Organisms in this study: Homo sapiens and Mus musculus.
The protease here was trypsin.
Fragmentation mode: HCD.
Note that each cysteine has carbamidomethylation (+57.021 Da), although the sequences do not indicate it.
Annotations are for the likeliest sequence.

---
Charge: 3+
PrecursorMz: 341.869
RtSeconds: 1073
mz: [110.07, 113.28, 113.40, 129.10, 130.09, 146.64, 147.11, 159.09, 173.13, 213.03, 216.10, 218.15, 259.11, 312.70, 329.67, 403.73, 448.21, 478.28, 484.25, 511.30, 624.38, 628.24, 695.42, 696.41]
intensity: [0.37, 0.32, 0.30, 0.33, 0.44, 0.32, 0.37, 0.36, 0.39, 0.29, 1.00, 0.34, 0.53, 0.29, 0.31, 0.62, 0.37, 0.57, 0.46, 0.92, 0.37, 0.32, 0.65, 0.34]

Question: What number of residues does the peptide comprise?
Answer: It has 10 residues.

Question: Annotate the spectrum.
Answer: 147.11 is y1+ +K, 218.15 is y2+ +A, 511.30 is y5+ +GHV, 624.38 is y6+ +L, 695.42 is y7+ +A, 403.73 is b8++, 129.10 is y1-H2O+, 130.09 is y1-NH3+, 173.13 is a2+, 216.10 is internal SQ, 110.07 is Imm-H

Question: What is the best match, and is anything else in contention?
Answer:
#1 ISQALGHVAK 99%